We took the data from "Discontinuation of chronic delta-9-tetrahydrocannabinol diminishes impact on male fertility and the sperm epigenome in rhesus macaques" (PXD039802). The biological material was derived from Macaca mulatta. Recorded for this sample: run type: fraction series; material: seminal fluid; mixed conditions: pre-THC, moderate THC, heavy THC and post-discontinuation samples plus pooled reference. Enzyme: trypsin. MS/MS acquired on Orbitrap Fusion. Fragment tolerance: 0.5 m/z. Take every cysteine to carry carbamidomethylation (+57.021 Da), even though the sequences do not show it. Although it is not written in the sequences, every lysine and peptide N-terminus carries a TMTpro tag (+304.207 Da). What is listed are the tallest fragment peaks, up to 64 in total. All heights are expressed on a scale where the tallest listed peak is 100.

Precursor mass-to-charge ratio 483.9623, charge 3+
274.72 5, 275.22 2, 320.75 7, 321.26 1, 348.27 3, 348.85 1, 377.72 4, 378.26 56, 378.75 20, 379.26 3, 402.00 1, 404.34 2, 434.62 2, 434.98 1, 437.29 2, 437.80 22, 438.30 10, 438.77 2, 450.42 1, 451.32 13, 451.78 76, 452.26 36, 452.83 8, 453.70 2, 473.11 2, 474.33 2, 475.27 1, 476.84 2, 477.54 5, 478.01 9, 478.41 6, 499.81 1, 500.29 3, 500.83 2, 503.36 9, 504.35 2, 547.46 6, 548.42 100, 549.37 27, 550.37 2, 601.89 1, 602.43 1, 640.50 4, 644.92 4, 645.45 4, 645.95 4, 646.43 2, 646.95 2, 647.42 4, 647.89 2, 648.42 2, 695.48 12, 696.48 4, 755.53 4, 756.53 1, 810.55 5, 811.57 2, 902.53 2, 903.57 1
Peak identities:
451.32: y1
548.42: y2
274.72: y2++
695.48: y3
348.27: y3++
810.55: y4
404.34: b1
503.36: b2
640.50: b3
320.75: b3++
755.53: b4
378.26: b4++
902.53: b5
451.78: b5++
500.29: b6++
478.01: prec-H2O+++
504.35: b2 13C
549.37: y2 13C
696.48: y3 13C
756.53: b4 13C
811.57: y4 13C
903.57: b5 13C
Assignment: VVHDFPK
P(correct): 99%
Could also be: nothing close
Mods: only the fixed ones | Share of listed intensity explained: 67% | Cleavages seen: 6 of 6 | From protein: STE20-related kinase adapter protein alpha (STRADA, A0A1D5QYD1) | Protein positions: 229-235 | Measured neutral mass: 1448.865 Da | Residues the ladder does not order: none